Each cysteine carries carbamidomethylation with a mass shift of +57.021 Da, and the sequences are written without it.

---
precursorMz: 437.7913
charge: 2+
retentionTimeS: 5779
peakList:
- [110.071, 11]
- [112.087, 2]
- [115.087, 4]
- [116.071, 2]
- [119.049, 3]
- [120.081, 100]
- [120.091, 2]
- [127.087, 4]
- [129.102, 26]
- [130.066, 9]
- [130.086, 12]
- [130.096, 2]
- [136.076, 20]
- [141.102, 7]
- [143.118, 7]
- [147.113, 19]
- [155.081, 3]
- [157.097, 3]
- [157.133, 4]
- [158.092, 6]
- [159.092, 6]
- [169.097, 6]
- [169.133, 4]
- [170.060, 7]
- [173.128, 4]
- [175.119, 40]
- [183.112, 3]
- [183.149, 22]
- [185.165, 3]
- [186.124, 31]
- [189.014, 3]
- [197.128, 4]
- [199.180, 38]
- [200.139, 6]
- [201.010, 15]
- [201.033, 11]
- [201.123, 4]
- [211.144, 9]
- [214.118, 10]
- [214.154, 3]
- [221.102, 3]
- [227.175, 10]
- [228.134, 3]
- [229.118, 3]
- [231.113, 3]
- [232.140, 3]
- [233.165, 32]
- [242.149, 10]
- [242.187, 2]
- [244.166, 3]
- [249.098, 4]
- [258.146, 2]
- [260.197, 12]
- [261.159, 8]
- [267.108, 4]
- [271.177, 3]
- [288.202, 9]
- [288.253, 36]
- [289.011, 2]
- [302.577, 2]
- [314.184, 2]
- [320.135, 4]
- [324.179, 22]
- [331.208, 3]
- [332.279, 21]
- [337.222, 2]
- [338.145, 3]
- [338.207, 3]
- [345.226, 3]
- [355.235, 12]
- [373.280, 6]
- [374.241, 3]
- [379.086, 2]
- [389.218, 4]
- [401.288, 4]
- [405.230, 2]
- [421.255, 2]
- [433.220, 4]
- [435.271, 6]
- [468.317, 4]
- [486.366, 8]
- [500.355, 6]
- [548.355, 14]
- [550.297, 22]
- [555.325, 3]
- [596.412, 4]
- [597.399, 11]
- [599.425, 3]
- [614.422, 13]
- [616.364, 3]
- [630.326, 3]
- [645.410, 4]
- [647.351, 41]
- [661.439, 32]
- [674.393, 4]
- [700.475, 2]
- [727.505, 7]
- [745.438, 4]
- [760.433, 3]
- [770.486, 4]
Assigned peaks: 147.113 (y1), 260.197 (y2), 373.280 (y3), 486.366 (y4), 614.422 (y5), 727.505 (y6), 261.159 (b2), 389.218 (b3), 129.102 (y1-H2O), 130.086 (y1-NH3), 242.187 (y2-H2O), 597.399 (y5-NH3), 233.165 (a2), 355.235 (LQL internal), 468.317 (LQLL internal), 120.081 (immonium F)
ID: FLQLLLK [high]
Precursor mass error: -0.8 ppm; Source protein: Aldehyde dehydrogenase domain-containing protein (GEV33_010339, A0A8J6L9X7); Position in protein: 454-460; Organism: Tenebrio molitor; Order not fixed by the main ion series: none

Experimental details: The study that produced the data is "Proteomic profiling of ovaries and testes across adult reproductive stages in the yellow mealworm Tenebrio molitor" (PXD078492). The sample originates from Tenebrio molitor. Gonad proteins digested to peptides; EASY-nLC 1200 with C18 trap and 15 cm analytical column, 120-min gradient, Q Exactive HF, data-dependent acquisition. The sample: material: ovary; time: 1 days post-eclosion. Cleaved with trypsin. Fragmentation by HCD; spectra measured on Q Exactive HF.